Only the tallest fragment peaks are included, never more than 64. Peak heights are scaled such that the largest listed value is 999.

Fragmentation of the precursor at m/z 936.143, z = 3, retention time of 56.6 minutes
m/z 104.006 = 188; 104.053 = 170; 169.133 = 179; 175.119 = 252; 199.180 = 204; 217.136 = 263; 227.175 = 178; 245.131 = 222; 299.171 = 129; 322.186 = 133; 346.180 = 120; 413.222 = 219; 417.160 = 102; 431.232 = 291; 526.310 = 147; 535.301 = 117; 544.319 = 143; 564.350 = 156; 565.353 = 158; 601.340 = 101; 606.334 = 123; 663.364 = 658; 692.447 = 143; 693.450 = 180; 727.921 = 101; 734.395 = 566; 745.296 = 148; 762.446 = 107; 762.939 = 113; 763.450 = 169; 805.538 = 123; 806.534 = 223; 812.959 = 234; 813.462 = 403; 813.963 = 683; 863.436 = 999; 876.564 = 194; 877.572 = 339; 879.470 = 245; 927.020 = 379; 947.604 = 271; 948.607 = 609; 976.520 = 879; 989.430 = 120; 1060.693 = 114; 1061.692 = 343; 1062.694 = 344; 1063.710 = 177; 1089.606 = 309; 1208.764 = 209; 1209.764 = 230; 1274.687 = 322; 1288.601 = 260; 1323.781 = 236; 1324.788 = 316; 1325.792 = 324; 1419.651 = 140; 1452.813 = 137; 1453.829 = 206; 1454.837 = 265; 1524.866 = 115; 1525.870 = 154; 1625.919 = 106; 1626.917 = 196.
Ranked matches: {"IICTIGPATDTSDMLGQLIEAGANVFR": "99%"}
Mods: none | Chemical formula: C121H200N32O40S2 | Bonds covered: 16 of 26 | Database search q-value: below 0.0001 | Protein's organism: Akkermansia muciniphila | Neutral mass: 2805.407 Da
Peak assignments: immonium M (104.053) | y1 (175.119) | a2 (199.180) | b2 (227.175) | LGQ internal (299.171) | y2 (322.186) | b4-H2O (413.222) | b4 (431.232) | b5-H2O (526.310) | y4 (535.301) | b5 (544.319) | b6 (601.340) | y5 (606.334) | y6 (663.364) | y7 (734.395) | y8 (863.436) | y9 (976.520) | y10 (1089.606) | y12 (1274.687) | b13 (1288.601) | b14 (1419.651)

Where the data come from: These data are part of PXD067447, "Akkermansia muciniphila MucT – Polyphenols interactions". The origin of the sample is Akkermansia muciniphila ATCC BAA-835. Sample details: strain: MucT (ATCC BAA-835); material: cells; medium: basal medium; treatment: vehicle control; time: 21 h. Enzymatic digestion was performed using trypsin. Peptides were fragmented with HCD and the spectra were recorded on Orbitrap Exploris 480.